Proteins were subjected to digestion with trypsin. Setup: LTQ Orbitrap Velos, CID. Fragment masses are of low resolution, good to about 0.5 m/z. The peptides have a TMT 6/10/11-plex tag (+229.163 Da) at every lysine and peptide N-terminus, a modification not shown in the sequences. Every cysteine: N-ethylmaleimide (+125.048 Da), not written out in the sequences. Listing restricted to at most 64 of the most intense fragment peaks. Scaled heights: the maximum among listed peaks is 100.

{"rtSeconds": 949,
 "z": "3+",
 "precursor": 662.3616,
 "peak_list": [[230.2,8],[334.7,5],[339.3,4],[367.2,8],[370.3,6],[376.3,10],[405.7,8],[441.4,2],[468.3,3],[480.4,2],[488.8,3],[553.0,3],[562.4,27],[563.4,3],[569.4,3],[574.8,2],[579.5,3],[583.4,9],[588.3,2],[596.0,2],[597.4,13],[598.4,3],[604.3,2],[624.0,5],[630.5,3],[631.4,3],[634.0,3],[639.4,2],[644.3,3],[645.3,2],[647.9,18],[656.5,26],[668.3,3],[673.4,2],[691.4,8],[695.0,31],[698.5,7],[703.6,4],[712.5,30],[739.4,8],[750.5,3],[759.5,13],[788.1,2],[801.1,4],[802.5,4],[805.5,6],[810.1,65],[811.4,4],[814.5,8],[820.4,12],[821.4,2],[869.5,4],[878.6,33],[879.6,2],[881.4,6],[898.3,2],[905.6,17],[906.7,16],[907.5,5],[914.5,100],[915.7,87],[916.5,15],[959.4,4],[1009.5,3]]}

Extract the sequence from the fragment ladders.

The precursor m/z of 662.3616 at charge 3+ translates to a neutral mass of 1984.063 Da.

From the C-terminus, the y series, with water plus one proton (19.018) as its origin:
y1 376.3: +357.3 = K(+229.16)
y2 562.4: +186.1 = W
y3 691.4: +129.0 = E
y4 820.4: +129.0 = E
The gap from the last y ion to the whole peptide (MH+) is 1164.7, which corresponds to residues not identified by this step

Reading the b ions from the N-terminus, with a proton (1.007) as the start:
b1 367.2: +366.2 = H with the terminal +229.16
b2 468.3: +101.1 = T
b3 597.4: +129.1 = E
b4 668.3: +70.9 = A
b5 739.4: +71.1 = A
b7 881.4: +142.0 = a gap consistent with A + A
b8 1009.5: +128.1 = Q

The complement of y 820.4 lies 156.2 from b 1009.5: R

These steps get as far as HTEAA{142.0}QREEWK, leaving the gaps open.

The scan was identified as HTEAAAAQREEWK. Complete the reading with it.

AA weighs 142.074, for the gap of 142.0.
Total: 1984.053 Da calculated, 1984.063 Da from the precursor.

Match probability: 99%
Peak annotations: 334.7 b4 2+, 339.3 a1, 367.2 b1, 370.3 b5 2+, 376.3 y1, 405.7 b6 2+, 468.3 b2, 488.8 y5 2+, 553.0 y6 2+, 562.4 y2, 563.4 y2 13C, 569.4 a3, 583.4 b9 2+, 588.3 y7 2+, 597.4 b3, 598.4 b3 13C, 624.0 y8 2+, 647.9 b10 2+, 656.5 precursor-H2O 3+, 668.3 b4, 673.4 y3-H2O, 691.4 y3, 695.0 y10 2+, 712.5 b11 2+, 739.4 b5, 759.5 y11 2+, 802.5 y4-H2O, 805.5 b12 2+, 810.1 y12 2+, 820.4 y4, 821.4 y4 13C, 881.4 b7, 1009.5 b8